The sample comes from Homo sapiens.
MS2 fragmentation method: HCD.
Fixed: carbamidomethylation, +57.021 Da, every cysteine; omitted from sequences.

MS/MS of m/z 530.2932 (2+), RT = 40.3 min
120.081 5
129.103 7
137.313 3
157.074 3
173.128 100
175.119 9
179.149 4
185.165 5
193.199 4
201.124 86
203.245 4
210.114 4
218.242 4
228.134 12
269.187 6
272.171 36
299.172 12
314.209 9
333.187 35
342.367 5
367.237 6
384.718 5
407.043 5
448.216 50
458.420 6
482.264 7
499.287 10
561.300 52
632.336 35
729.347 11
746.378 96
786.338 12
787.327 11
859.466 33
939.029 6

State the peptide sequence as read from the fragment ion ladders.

The 2+ precursor ion, m/z 530.2932, has neutral mass 1058.572 Da.

y ladder (C-terminus first), start = water + proton (19.018):
y1 175.119: +156.101 = R
y3 333.187: +158.068 = possibly A + S, or G + T (order not shown)
y4 448.216: +115.029 = D
y5 561.300: +113.084 = L/I
y6 632.336: +71.036 = A
y7 746.378: +114.042 = N
y8 859.466: +113.088 = L/I
Remainder from the last y ion to MH+: 200.11 = possibly L/I + S, or T + V (order not shown)

From a start of one proton (1.007), the b ions read from the N-terminal end:
b2 201.124: +200.117 = possibly L/I + S, or T + V (order not shown)
b3 314.209: +113.085 = L/I
b5 499.287: +185.078 = possibly A + N, or G + Q (order not shown)

What the steps support is (200.117 Da)LNALD(158.068 Da)R; they leave the rest open. I and L are not distinguished.

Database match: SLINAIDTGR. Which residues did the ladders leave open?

- SL: calculated 200.116, observed 200.117
- TG: calculated 158.069, observed 158.068
The whole peptide comes to 1058.572 Da, against 1058.572 measured.

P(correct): 99%
Marked peaks: 173.128 = a2, 175.119 = y1, 201.124 = b2, 228.134 = int. IN, 299.172 = int. INA, 314.209 = b3, 333.187 = y3, 448.216 = y4, 482.264 = b5-NH3, 499.287 = b5, 561.300 = y5, 632.336 = y6, 729.347 = y7-NH3, 746.378 = y7, 859.466 = y8